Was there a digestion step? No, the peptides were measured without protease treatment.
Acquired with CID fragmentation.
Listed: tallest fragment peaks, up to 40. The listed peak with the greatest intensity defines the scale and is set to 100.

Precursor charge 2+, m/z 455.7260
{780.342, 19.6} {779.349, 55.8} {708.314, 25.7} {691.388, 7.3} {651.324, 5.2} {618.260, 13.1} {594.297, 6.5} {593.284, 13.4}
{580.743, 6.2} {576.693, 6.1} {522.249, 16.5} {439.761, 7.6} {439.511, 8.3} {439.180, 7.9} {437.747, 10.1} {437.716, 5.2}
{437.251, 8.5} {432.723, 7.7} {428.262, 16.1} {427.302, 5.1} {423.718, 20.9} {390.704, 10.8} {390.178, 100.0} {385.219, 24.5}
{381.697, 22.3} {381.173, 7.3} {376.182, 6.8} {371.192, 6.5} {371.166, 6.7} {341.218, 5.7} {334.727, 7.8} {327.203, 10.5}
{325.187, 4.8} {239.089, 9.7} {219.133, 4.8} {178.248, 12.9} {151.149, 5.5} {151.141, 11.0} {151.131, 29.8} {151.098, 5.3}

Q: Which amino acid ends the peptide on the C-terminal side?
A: The residue is leucine or isoleucine (L/I).

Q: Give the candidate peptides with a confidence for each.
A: M[Oxidation]RAFADAL
Probability correct: 0.99
Next best: none close

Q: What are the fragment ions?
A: b4+ 522.249; b5+ 593.284; b6+ 708.314; b7+ 779.349; b7++ 390.178; y4-H2O+ 371.192; b7-H2O++ 381.173

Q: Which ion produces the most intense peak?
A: At m/z 390.178 the ion is b7++, which denotes the first 7 residues (MRAFADA), charge 2+.